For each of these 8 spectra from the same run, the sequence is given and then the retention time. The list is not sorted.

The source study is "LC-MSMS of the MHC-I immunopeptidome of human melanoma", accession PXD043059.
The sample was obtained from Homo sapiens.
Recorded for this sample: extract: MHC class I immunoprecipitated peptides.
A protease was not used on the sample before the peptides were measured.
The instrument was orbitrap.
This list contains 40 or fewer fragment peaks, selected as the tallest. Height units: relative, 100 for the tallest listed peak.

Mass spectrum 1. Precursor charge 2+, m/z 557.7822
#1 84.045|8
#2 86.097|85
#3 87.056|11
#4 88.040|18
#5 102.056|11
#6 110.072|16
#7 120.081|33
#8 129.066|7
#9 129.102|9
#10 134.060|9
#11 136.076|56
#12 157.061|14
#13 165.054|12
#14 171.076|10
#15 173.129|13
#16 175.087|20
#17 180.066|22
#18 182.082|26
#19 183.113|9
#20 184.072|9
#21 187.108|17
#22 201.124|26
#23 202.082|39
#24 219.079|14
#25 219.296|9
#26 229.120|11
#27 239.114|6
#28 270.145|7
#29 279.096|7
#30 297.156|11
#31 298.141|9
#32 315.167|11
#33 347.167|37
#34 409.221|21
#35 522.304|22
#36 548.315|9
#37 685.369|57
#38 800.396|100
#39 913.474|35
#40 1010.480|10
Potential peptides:
- NSIDYISRF (prob. 99%)
Assignments:
86.097  L/I immonium
87.056  a1
88.040  D immonium
120.081  F immonium
136.076  Y immonium
173.129  int SI-CO
183.113  int SI-H2O
184.072  b2-H2O
201.124  int SI
202.082  b2
229.120  int ID
279.096  int DY
297.156  b3-H2O
298.141  b3-NH3
315.167  b3
409.221  y3
522.304  y4
685.369  y5
800.396  y6
913.474  y7
RT: 73.3 min

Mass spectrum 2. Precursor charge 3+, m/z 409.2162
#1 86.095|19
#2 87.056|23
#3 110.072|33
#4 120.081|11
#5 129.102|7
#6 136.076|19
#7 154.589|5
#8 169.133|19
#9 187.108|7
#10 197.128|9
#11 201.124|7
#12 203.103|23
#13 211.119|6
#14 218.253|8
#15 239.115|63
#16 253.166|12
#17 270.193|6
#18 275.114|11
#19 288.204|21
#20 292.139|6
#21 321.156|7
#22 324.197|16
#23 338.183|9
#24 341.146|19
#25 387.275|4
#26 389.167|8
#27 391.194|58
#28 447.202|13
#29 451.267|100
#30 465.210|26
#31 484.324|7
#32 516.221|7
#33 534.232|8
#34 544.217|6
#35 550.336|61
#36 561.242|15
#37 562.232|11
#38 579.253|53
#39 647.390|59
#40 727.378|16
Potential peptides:
- HTPENPVIRY (prob. 99%)
Assignments:
86.095  L/I immonium
87.056  N immonium
110.072  H immonium
136.076  Y immonium
169.133  int PV-CO
197.128  int PV
211.119  a2
239.115  b2
270.193  int IR
321.156  y2-NH3
324.197  y5 2+
338.183  y2
341.146  int PEN
447.202  b4-H2O
451.267  y3
465.210  b4
550.336  y4
561.242  b5-H2O
562.232  b5-NH3
579.253  b5
647.390  y5
RT: 48.9 min

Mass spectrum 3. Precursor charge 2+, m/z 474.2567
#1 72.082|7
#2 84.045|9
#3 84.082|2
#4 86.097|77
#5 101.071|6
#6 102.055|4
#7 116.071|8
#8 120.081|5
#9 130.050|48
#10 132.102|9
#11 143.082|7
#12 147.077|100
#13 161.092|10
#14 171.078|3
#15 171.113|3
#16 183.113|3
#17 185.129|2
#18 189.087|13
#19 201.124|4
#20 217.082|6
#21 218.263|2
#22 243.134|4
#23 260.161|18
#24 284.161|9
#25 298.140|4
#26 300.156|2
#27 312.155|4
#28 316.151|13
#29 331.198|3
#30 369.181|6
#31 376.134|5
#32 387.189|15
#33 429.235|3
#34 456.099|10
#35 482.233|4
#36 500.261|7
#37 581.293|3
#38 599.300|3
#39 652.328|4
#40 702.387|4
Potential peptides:
- STISEVALQ (prob. 95%)
Assignments:
72.082  V immonium
84.045  E-H2O immonium
86.097  L/I immonium
101.071  Q immonium
102.055  E immonium
130.050  y1-NH3
147.077  y1
161.092  a2
171.078  b2-H2O
171.113  int VA
183.113  int IS-H2O
185.129  int AL
189.087  b2
201.124  int IS
217.082  int SE
243.134  y2-NH3
260.161  y2
284.161  b3-H2O
298.140  int SEV-H2O
300.156  int EVA
316.151  int SEV
331.198  y3
387.189  int SEVA
429.235  int ISEV
599.300  b6-H2O
RT: 63.4 min

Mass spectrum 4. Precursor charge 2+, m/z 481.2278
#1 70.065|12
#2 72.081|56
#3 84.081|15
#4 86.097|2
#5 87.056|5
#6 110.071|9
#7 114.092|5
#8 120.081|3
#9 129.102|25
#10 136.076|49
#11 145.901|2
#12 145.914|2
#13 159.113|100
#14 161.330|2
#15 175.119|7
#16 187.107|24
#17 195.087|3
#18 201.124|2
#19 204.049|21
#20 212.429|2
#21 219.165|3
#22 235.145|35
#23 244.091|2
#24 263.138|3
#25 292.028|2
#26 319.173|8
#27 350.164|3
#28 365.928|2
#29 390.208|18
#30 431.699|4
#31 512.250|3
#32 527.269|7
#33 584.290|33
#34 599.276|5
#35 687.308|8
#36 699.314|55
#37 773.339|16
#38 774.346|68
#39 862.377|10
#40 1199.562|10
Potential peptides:
- VYDGHAGSR (prob. 99%)
Assignments:
72.081  V immonium
110.071  H immonium
136.076  Y immonium
175.119  y1
195.087  int GH
235.145  a2
263.138  b2
319.173  y3
350.164  y7 2+
390.208  y4
431.699  y8 2+
527.269  y5
584.290  y6
699.314  y7
862.377  y8
RT: 21.5 min

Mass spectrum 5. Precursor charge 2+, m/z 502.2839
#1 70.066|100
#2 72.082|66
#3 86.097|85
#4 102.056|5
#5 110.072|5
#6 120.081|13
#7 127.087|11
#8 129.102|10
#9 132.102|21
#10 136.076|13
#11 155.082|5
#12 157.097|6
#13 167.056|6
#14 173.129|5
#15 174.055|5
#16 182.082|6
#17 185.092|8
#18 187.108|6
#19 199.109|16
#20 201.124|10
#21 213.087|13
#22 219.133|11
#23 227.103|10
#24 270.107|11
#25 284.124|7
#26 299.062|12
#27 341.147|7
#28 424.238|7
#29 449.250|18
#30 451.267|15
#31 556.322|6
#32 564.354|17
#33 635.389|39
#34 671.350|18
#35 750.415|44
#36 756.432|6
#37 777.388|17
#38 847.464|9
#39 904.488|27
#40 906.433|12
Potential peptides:
- VGPDAILRY (prob. 99%)
Assignments:
70.066  P immonium
72.082  V immonium
86.097  L/I immonium
127.087  int GP-CO
129.102  a2
136.076  Y immonium
155.082  int GP
157.097  b2
182.082  y1
185.092  int PD-CO
213.087  int PD
270.107  int GPD
284.124  int PDA
341.147  int GPDA
424.238  y7 2+
451.267  y3
564.354  y4
635.389  y5
750.415  y6
847.464  y7
904.488  y8
RT: 72.0 min

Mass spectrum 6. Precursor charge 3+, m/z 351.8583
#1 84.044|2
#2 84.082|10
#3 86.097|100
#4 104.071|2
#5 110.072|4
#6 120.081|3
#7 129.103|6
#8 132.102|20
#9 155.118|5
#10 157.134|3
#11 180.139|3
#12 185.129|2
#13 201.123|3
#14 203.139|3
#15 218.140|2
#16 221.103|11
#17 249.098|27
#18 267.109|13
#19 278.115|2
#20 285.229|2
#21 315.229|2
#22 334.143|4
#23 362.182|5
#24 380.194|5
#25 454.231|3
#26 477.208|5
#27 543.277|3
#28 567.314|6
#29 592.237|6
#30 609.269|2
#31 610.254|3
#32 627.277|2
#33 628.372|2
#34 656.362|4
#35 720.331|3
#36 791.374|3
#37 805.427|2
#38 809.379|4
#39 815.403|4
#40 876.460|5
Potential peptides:
- EHIDDKIAL (prob. 99%)
Assignments:
84.044  E-H2O immonium
84.082  K-NH3 immonium
86.097  L/I immonium
110.072  H immonium
132.102  y1
185.129  y2-H2O
203.139  y2
249.098  b2-H2O
267.109  b2
362.182  b3-H2O
380.194  b3
477.208  b4-H2O
592.237  b5-H2O
610.254  b5
656.362  y6-H2O
720.331  b6-H2O
RT: 56.3 min

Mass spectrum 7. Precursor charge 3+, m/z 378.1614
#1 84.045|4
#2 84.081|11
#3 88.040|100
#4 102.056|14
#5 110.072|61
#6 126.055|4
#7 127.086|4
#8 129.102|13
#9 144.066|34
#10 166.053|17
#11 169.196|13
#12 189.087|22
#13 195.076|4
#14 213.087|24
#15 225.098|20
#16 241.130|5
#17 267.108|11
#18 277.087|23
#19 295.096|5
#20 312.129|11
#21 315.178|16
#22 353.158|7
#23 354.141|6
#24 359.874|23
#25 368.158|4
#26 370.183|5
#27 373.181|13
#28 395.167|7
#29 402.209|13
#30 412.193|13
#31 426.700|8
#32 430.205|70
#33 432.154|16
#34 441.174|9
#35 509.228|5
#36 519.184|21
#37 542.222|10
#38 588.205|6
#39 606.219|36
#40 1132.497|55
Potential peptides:
- DTRGPSSHEM[Oxidation] (prob. 99%)
Assignments:
84.045  E-H2O immonium
88.040  a1
102.056  E immonium
110.072  H immonium
166.053  y1
189.087  a2
225.098  int SH
267.108  int HE
277.087  y2-H2O
295.096  y2
312.129  int SSH
315.178  int TRG
354.141  int SHE
368.158  y3-CH4SO
373.181  b3
402.209  a4
412.193  b4-H2O
430.205  b4
432.154  y3
441.174  int SSHE
509.228  y9 2+
519.184  y4
542.222  y5-CH4SO
588.205  y5-H2O
606.219  y5
RT: 13.5 min

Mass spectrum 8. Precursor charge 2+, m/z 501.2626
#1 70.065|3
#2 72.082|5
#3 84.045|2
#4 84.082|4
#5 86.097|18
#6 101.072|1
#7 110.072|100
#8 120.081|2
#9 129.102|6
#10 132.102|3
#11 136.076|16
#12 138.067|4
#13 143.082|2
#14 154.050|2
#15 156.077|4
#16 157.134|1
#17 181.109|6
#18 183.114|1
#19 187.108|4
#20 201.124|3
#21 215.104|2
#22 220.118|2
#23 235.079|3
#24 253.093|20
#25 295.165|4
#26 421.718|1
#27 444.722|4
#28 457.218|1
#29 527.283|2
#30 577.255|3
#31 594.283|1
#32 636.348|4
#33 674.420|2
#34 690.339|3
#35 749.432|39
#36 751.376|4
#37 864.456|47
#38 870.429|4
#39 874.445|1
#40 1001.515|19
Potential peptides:
- HDGQRIYI (prob. 99%)
Assignments:
84.045  Q-NH3 immonium
86.097  L/I immonium
101.072  Q immonium
110.072  H immonium
132.102  y1
136.076  Y immonium
253.093  b2
295.165  y2
457.218  int DGQR
690.339  b6-NH3
749.432  y6
864.456  y7
870.429  b7
1001.515  precursor
RT: 46.5 min